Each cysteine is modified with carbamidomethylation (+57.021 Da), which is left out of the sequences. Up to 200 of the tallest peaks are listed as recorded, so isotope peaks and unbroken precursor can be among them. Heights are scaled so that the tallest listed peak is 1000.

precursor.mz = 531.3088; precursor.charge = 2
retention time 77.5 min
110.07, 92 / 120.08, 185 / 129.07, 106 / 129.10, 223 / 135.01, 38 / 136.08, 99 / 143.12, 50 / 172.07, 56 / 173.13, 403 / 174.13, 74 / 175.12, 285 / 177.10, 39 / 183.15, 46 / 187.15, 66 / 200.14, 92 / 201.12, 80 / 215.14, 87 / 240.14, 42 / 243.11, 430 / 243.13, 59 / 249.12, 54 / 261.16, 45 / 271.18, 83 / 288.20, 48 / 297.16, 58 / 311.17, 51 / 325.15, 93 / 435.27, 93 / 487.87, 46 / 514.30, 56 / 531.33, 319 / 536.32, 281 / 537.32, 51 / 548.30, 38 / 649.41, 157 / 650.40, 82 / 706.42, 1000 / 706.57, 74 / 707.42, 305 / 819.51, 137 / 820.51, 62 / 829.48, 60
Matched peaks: 175.12 = y1, 288.20 = y2, 435.27 = y3, 536.32 = y4, 649.41 = y5, 706.42 = y6, 819.51 = y7, 129.07 = b2, 243.11 = b3, 271.18 = y2-NH3, 172.07 = internal-GN, 187.15 = internal-LT-CO, 215.14 = internal-LT, 249.12 = internal-TF, 120.08 = F immonium, 650.40 = y5 isotope, 707.42 = y6 isotope, 820.51 = y7 isotope
Proposed peptides:
- AGNLGLTFLR	99%
Modified residues: none
Chemical formula: C48H80N14O13
Monoisotopic mass: 1060.6029 Da
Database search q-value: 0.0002
Species: Homo sapiens
Neutral mass: 1060.603 Da
Peptide ends: one end was not made by the enzyme
Residues the ladder does not order: A1-G2

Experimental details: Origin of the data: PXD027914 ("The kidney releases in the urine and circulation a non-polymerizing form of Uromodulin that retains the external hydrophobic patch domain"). The sample was obtained from Homo sapiens. Sample conditions: material: urine; method: Orbitrap Exploris 480, FAIMS 3 compensation voltages, 180 min gradient. The digest was prepared with trypsin. Fragmentation type: HCD.